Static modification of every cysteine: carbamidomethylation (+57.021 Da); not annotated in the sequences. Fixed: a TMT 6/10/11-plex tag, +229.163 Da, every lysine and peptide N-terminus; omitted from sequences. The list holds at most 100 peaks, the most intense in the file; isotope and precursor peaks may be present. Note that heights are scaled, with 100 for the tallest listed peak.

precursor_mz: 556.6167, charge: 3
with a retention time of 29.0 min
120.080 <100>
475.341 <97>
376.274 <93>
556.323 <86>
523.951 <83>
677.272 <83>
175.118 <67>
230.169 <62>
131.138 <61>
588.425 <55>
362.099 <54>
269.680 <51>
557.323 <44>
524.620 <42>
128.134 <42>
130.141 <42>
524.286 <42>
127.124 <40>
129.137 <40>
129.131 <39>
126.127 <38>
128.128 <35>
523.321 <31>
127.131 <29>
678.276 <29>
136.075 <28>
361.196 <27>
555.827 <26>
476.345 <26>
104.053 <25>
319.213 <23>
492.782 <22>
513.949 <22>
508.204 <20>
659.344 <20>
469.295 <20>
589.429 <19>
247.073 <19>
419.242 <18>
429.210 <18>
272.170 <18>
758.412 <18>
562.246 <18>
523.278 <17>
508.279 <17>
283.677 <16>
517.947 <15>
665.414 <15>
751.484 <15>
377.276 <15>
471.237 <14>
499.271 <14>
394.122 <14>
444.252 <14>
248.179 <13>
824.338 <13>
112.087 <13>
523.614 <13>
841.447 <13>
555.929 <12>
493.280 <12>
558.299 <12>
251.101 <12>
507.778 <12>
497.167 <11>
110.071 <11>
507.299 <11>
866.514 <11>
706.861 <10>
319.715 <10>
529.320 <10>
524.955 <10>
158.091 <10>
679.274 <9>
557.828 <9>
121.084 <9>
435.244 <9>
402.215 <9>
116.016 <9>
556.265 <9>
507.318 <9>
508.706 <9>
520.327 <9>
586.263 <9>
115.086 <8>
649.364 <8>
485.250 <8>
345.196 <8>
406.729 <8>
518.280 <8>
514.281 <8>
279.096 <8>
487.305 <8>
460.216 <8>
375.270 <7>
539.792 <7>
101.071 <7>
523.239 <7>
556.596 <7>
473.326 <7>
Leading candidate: VAS[Phospho]PVM[Oxidation]VTNPATR [secure, 99%]
Formula: C65[13C]4H120N18[15N]O24PS; Calculated monoisotopic mass: 1666.8316 Da; Precursor mass error: -2.0 ppm; Intensity explained: 35%; Bonds covered: 5 of 12; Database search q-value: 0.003; Source protein: Host cell factor 1 (hcfc1b, A0A8M9PQY4); Organism: Danio rerio; Neutral mass: 1666.828 Da
Annotated peaks: immonium M 104.053 | immonium R-NH3 112.087 | reporter 126.127 | reporter 127.124 | reporter 127.131 | reporter 128.128 | reporter 128.134 | reporter 129.131 | reporter 129.137 | reporter 130.141 | reporter 131.138 | y1-NH3+ 158.091 | y1+ 175.118 | tag ion 230.169 | y4+ 444.252 | b3-H3PO4+ 469.295 | precursor-H3PO4+++ 523.951 | precursor-H3PO4+++ isotope 524.286 | precursor-H3PO4+++ 2nd isotope 524.620 | precursor-H3PO4+++ 3rd isotope 524.955 | y5+ 558.299 | y6+ 659.344 | b5-H3PO4+ 665.414 | y7+ 758.412 | y8-CH4SO+ 841.447

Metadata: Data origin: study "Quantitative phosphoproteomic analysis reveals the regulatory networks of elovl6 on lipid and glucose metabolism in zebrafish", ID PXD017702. Sample organism: Danio rerio. The sample: material: liver; extract: IMAC phosphopeptide enrichment; tmt mix: wild type and elovl6 knockout livers. Peptides were produced with trypsin as the protease. MS/MS on Q Exactive Plus, fragmentation by HCD.